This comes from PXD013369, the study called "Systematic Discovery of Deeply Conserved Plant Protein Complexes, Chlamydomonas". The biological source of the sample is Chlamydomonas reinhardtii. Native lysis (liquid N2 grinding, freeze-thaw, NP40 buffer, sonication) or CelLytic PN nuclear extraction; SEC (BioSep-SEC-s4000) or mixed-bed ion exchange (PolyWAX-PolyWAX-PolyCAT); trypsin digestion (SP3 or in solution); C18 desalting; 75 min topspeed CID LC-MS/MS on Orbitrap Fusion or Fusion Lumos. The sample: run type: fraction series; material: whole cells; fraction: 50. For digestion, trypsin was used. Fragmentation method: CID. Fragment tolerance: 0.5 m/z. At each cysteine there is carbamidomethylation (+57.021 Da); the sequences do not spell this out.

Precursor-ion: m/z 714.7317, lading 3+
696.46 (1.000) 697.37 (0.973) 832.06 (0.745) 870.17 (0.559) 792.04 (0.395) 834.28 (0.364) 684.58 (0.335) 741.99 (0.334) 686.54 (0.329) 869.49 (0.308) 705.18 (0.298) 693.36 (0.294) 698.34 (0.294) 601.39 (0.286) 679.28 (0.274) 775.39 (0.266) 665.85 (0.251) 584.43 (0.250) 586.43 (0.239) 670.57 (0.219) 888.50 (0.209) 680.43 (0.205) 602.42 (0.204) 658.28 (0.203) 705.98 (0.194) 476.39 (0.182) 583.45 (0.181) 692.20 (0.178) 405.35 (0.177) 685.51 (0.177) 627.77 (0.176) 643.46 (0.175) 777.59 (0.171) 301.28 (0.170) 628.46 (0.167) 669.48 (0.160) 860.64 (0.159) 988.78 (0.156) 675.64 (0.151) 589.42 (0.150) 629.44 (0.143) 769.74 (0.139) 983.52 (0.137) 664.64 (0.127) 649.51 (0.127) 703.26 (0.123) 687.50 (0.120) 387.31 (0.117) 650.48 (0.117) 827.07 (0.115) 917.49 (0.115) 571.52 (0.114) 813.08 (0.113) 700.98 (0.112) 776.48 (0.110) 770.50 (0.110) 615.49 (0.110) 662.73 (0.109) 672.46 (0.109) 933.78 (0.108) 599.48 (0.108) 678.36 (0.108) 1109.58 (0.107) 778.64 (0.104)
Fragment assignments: 405.35 (y3); 476.39 (y4); 589.42 (y5); 775.39 (y6); 888.50 (y7); 672.46 (y11++); 686.54 (b7); 627.77 (b12++); 684.58 (b13++); 834.28 (b15++); 869.49 (b16++); 571.52 (b11++ or b6); 777.59 (b14++ or y13-H2O++); 687.50 (b7 isotope); 776.48 (y6 isotope)
Best hit: KGTGVQDLLTQLLWLAEEK (prob. 0.99)
Modified residues: none; Calculated monoisotopic mass: 2141.1732 Da; Precursor mass error: +0.0 ppm; Intensity explained: 22%; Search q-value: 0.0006; From protein: Translation initiation factor IF-2, chloroplastic (CHLRE_07g341850v5, A0A2K3DKN2); Residues: 591-609; Protein's organism: Chlamydomonas reinhardtii; Precursor neutral mass: 2141.173 Da